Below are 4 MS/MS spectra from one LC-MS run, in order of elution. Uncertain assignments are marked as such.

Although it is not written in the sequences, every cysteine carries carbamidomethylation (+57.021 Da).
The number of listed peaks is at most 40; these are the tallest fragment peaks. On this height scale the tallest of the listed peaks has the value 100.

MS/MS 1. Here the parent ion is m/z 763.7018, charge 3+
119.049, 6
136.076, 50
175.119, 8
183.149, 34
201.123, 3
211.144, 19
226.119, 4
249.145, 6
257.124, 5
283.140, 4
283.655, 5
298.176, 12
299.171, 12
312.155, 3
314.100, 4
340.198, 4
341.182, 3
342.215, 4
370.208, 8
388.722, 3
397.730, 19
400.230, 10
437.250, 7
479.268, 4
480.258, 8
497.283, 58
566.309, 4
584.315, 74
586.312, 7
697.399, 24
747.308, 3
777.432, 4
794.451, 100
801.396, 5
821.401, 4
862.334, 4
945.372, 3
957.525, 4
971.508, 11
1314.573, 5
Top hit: LGQAPANWYN[Deamidated]DTYPLSPPQR (confidence 0.45); LGQAPAN[Deamidated]WYNDTYPLSPPQR (confidence 0.40)
The fragments leave the site open.
Assignments under the best match:
* 136.08 = Y immonium
* 175.12 = y1
* 183.15 = internal-PL-CO
* 201.12 = internal-LS
* 211.14 = internal-PL
* 226.12 = internal-PQ
* 249.15 = y4²⁺
* 257.12 = internal-GQA
* 283.14 = internal-PAN
* 283.66 = y5-H2O²⁺
* 298.18 = internal-PLS
* 299.17 = b3
* 340.20 = y6-H2O²⁺
* 342.22 = a4
* 370.21 = b4
* 388.72 = y7-H2O²⁺
* 397.73 = y7²⁺
* 400.23 = y3
* 480.26 = y4-NH3
* 497.28 = y4
* 566.31 = y5-H2O
* 584.32 = y5
* 697.40 = y6
* 747.31 = internal-PANWYN[Deamidated]
* 777.43 = y7-NH3
* 794.45 = y7
* 821.40 = b8-NH3
* 1314.57 = b12-H2O

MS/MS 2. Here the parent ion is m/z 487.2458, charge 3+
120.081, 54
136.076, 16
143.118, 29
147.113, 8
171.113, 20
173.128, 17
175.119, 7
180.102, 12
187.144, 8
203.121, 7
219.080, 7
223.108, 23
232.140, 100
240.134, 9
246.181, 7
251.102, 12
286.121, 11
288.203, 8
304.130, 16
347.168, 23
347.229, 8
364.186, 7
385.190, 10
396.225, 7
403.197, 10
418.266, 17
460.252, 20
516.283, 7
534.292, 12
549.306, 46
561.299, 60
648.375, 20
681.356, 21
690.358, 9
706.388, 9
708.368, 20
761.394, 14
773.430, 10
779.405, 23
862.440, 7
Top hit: VASYIM[Oxidation]AFTLDGR (confidence 0.99)
Assignments:
* 120.08 = F immonium
* 136.08 = Y immonium
* 143.12 = a2
* 171.11 = b2
* 175.12 = y1
* 219.08 = internal-M[Oxidation]A
* 223.11 = internal-SY-CO
* 232.14 = y2
* 240.13 = b3-H2O
* 251.10 = internal-SY
* 347.17 = y3
* 364.19 = internal-SYI
* 403.20 = b4-H2O
* 460.25 = y4
* 516.28 = b5-H2O
* 534.29 = b5
* 561.30 = y5
* 690.36 = y6-H2O
* 708.37 = y6
* 761.39 = y7-H2O
* 779.41 = y7
* 862.44 = y8-CH4SO

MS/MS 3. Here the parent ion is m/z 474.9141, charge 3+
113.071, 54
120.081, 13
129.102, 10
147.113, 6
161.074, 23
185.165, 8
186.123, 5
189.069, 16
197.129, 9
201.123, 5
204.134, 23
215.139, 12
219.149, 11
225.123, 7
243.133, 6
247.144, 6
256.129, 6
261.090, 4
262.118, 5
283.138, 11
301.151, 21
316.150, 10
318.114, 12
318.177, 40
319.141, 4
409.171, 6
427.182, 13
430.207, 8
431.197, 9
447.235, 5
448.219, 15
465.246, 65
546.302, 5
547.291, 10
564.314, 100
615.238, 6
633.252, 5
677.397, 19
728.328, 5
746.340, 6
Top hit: GMELSDLIVFNGK (confidence 0.99)
Assignments:
* 120.08 = F immonium
* 129.10 = y1-H2O
* 147.11 = y1
* 161.07 = a2
* 186.12 = y2-H2O
* 189.07 = b2
* 201.12 = internal-LS
* 204.13 = y2
* 215.14 = internal-EL-CO
* 219.15 = internal-VF-CO
* 225.12 = internal-EL-H2O
* 243.13 = internal-EL
* 247.14 = internal-VF
* 261.09 = internal-ME
* 262.12 = internal-FN
* 301.15 = y3-NH3
* 316.15 = internal-LSD
* 318.11 = b3
* 318.18 = y3
* 319.14 = internal-FNG
* 431.20 = b4
* 447.24 = y4-H2O
* 448.22 = y4-NH3
* 465.25 = y4
* 547.29 = y5-NH3
* 564.31 = y5
* 615.24 = b6-H2O
* 633.25 = b6
* 677.40 = y6
* 728.33 = b7-H2O
* 746.34 = b7

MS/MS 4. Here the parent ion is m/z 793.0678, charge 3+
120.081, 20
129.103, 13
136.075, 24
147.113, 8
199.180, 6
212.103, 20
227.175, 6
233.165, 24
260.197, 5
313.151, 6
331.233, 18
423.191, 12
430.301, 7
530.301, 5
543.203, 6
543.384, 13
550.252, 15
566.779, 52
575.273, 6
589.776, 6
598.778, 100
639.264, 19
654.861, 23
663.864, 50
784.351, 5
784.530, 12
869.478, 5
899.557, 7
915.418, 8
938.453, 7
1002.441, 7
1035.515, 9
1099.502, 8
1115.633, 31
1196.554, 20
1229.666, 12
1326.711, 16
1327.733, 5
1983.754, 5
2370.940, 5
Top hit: ILTFLESTYIPPSYISEM[Oxidation]EK (confidence 0.90)
Assignments:
* 120.08 = F immonium
* 129.10 = y1-H2O
* 136.08 = Y immonium
* 147.11 = y1
* 199.18 = a2
* 212.10 = y3²⁺
* 227.18 = b2
* 423.19 = y3
* 550.25 = y9²⁺
* 566.78 = y10-CH4SO²⁺
* 589.78 = y10-H2O²⁺
* 598.78 = y10²⁺
* 639.26 = y5
* 915.42 = y7
* 938.45 = y8-CH4SO
* 1002.44 = y8
* 1099.50 = y9
* 1196.55 = y10

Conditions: Species: Homo sapiens. Proteolytic enzyme: trypsin. Ion dissociation was performed by HCD.